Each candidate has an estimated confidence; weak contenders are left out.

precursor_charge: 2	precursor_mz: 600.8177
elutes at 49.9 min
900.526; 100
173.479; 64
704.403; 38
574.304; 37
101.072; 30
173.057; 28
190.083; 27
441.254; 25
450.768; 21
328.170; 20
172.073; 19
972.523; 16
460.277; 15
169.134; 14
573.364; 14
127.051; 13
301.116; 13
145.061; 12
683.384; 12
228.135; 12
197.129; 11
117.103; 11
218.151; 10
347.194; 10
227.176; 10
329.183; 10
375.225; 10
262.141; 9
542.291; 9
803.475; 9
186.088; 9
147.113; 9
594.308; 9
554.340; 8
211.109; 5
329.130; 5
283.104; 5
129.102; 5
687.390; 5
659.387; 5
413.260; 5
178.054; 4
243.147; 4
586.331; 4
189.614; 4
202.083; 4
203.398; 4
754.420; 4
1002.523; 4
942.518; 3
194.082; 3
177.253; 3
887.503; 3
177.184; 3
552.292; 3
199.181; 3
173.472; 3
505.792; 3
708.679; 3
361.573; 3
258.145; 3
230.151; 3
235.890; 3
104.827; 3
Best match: DGQPVMLIEAK
How sure: 99%
Close rivals: none in contention
Mods: none
Precursor mass error: -1.0 ppm
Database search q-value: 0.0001
Source protein: Restriction endonuclease type I HsdR N-terminal domain-containing protein (DVU_2837, Q727L8)
Location: 72-82
Taxon: Nitratidesulfovibrio vulgaris
Neutral mass: 1199.621 Da
Fragment matches: {"immonium Q": 101.072, "y1-18": 129.102, "a2": 145.061, "y1": 147.113, "b2": 173.057, "y2": 218.151, "b3-18": 283.104, "b3": 301.116, "internal-PVM": 328.170, "y3-18": 329.183, "y3": 347.194, "internal-PVML": 441.254, "y8^2": 450.768, "y4": 460.277, "y9-18^2": 505.792, "internal-PVMLI": 554.340, "y5": 573.364, "internal-PVMLIE": 683.384, "y6": 704.403, "y7": 803.475, "y8": 900.526}

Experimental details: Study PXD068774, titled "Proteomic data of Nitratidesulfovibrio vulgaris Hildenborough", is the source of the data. Sample from Nitratidesulfovibrio vulgaris str. Hildenborough. Sample details: strain: Hildenborough DSM 644; material: whole cell pellet; treatment: no sulfamethoxazole; dose: 0 µM; medium: hydrogen, acetate, sulfate; time: day 31, late stationary phase; extract: tryptic digest of crude extract. Proteins were proteolysed with trypsin. Spectra from Orbitrap Fusion, fragmentation method HCD.